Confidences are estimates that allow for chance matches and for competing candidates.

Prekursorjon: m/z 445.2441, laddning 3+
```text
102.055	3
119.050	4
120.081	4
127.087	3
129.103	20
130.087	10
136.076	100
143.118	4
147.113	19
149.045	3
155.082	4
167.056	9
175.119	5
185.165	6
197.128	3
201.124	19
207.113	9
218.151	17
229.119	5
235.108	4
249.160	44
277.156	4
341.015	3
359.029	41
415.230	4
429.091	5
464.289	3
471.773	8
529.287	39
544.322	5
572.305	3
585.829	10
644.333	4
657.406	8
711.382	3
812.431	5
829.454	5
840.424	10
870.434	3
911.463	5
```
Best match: YIDITRPQEAK
Certainty: confident, 99%
Mods: none | Chemical formula: C59H96N16O19 | Calculated mass: 1332.7038 Da | Intensity explained: 69% | Precursor neutral mass: 1332.710 Da | Order not shown by the fragments: T5-R6, P7-E9
Fragment ions:
ion	m/z
immonium E	102.055
y1-H2O	129.103
y1-NH3	130.087
immonium Y	136.076
y1	147.113
y2-NH3	201.124
y2	218.151
int(ID)	229.119
a2	249.160
b2	277.156
y7 2+	415.230
y8 2+	471.773
y9 2+	529.287
y5	572.305
y10 2+	585.829
y6-NH3	711.382
y7-NH3	812.431
y7	829.454

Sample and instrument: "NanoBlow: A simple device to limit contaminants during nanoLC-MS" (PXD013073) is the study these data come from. Taxon: Mus musculus. The sample was digested using trypsin. Instrument: Q Exactive, HCD.